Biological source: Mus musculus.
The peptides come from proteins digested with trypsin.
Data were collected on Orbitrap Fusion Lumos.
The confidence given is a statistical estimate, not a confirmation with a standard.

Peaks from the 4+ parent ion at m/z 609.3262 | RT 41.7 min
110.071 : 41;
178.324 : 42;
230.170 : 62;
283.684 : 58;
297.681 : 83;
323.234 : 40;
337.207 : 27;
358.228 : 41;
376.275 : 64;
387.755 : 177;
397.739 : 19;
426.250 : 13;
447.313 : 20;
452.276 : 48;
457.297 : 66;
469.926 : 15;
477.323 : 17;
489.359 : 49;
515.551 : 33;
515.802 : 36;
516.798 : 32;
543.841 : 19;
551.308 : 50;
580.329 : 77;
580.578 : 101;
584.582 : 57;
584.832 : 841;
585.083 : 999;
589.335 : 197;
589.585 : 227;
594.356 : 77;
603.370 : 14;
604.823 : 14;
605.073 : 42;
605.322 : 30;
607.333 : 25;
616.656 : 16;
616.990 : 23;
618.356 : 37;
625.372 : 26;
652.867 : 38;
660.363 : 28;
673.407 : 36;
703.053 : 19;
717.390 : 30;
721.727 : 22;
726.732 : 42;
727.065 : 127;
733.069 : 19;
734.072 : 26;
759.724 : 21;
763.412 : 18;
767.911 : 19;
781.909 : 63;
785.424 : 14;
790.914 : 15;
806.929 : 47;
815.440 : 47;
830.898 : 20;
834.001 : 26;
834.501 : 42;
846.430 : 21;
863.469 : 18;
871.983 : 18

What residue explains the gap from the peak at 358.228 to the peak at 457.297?
The gap equals 99.069 and corresponds to valine (V), which has a residue mass of 99.068.

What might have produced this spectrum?
[TMT6plex]-QVHISGIRDS[Phospho]EEERIK[TMT6plex]
Reliability: 99%

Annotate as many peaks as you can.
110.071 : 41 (imm(H));
178.324 : 42 (?);
230.170 : 62 (intact tag);
283.684 : 58 (?);
297.681 : 83 (b3²⁺);
323.234 : 40 (y3²⁺);
337.207 : 27 (?);
358.228 : 41 (b1);
376.275 : 64 (y1);
387.755 : 177 (y4²⁺);
397.739 : 19 (b5²⁺);
426.250 : 13 (b6²⁺);
447.313 : 20 (?);
452.276 : 48 (y5²⁺);
457.297 : 66 (b2);
469.926 : 15 (?);
477.323 : 17 (?);
489.359 : 49 (y2);
515.551 : 33 (?);
515.802 : 36 (?);
516.798 : 32 (y6²⁺);
543.841 : 19 (?);
551.308 : 50 (y7-H3PO4²⁺);
580.329 : 77 (?);
580.578 : 101 (?);
584.582 : 57 (?);
584.832 : 841 (precursor-H3PO4⁴⁺);
585.083 : 999 (precursor-H3PO4⁴⁺+i);
589.335 : 197 (?);
589.585 : 227 (?);
594.356 : 77 (b3);
603.370 : 14 (?);
604.823 : 14 (precursor-H2O⁴⁺);
605.073 : 42 (precursor-NH3⁴⁺);
605.322 : 30 (precursor-NH3⁴⁺+i);
607.333 : 25 (?);
616.656 : 16 (?);
616.990 : 23 (?);
618.356 : 37 (b9²⁺);
625.372 : 26 (?);
652.867 : 38 (b10-H3PO4²⁺);
660.363 : 28 (?);
673.407 : 36 (?);
703.053 : 19 (?);
717.390 : 30 (b11-H3PO4²⁺);
721.727 : 22 (?);
726.732 : 42 (?);
727.065 : 127 (?);
733.069 : 19 (?);
734.072 : 26 (?);
759.724 : 21 (?);
763.412 : 18 (?);
767.911 : 19 (?);
781.909 : 63 (b12-H3PO4²⁺);
785.424 : 14 (?);
790.914 : 15 (?);
806.929 : 47 (?);
815.440 : 47 (y12-H3PO4²⁺);
830.898 : 20 (b12²⁺);
834.001 : 26 (?);
834.501 : 42 (?);
846.430 : 21 (b13-H3PO4²⁺);
863.469 : 18 (?);
871.983 : 18 (y13-H3PO4²⁺)

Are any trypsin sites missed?
2 in total, after R8 and R14.

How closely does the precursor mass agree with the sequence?
Using the theoretical m/z of 609.3268, one obtains an error of -1.1 ppm.

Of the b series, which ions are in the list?
b1, b2, b3, b5, b6, b9 and b12.